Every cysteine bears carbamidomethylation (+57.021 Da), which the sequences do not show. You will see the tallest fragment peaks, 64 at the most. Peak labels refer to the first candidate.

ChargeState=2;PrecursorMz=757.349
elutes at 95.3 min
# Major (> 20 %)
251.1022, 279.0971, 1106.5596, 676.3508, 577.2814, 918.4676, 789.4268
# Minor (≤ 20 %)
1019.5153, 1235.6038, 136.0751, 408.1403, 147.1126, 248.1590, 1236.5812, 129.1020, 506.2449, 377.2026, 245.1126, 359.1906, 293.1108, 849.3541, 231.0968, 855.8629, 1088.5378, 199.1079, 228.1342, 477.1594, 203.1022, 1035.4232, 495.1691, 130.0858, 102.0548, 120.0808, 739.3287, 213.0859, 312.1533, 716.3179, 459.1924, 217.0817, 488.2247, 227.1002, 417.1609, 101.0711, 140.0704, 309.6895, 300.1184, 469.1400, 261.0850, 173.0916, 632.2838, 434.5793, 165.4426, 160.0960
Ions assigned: 147.1126 y1, 248.1590 y2, 377.2026 y3, 506.2449 y4, 577.2814 y5, 676.3508 y6, 789.4268 y7, 918.4676 y8, 1019.5153 y9, 1106.5596 y10, 1235.6038 y11, 279.0971 b2, 408.1403 b3, 495.1691 b4, 129.1020 y1-H2O, 130.0858 y1-NH3, 359.1906 y3-H2O, 1088.5378 y10-H2O, 261.0850 b2-H2O, 477.1594 b4-H2O, 251.1022 a2, 203.1022 int TE-CO, 213.0859 int TE-H2O, 217.0817 int ES, 231.0968 int TE, 293.1108 int YE, 102.0548 imm(E), 136.0751 imm(Y)
Plausible peptides:
- DYESTEIVAEETK	very high
Mods: none; Elemental formula: C64H100N14O28; Intensity explained: 85%; Species: Homo sapiens; Precursor neutral mass: 1512.683 Da

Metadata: Biological source: Homo sapiens. Conditions of this sample: material: colorectal tissue, microdissected cells (FFPE); clinical group: normal mucosa. Proteolysis: trypsin. Fragmentation: HCD.